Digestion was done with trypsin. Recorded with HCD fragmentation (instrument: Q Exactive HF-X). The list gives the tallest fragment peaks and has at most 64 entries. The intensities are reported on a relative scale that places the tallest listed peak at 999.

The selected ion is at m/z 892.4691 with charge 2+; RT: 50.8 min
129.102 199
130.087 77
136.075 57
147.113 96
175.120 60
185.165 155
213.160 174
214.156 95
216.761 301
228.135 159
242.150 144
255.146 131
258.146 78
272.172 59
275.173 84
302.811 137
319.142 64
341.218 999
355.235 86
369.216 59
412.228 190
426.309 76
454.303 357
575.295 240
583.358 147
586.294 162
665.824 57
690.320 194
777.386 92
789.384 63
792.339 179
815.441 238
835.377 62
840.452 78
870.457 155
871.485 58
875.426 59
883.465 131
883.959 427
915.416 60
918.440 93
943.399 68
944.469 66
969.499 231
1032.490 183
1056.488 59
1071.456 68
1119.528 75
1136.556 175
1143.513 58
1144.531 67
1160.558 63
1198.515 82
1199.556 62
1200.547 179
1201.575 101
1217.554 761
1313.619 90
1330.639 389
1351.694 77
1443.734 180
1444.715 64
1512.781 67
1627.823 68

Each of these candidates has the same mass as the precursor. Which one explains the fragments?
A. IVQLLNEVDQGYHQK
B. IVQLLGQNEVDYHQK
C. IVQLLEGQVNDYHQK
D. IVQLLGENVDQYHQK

B

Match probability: 99%
Assigned peaks: {"y1-H2O": 129.102, "y1-NH3": 130.087, "imm(Y)": 136.075, "y1": 147.113, "a2": 185.165, "b2": 213.160, "internal QL-CO": 214.156, "internal VQ": 228.135, "internal QL": 242.150, "y2-NH3": 258.146, "y2": 275.173, "b3": 341.218, "internal QLL": 355.235, "y3": 412.228, "a4": 426.309, "b4": 454.303, "y4": 575.295, "y11^2": 665.824, "y5": 690.320, "y13-H2O^2": 777.386, "y6": 789.384, "parent-H2O^2": 883.465, "parent-NH3^2": 883.959, "y7": 918.440, "y8": 1032.490, "y9-NH3": 1143.513, "y10-H2O": 1199.556, "y10-NH3": 1200.547, "y10": 1217.554, "y11-NH3": 1313.619, "y11": 1330.639, "y12": 1443.734}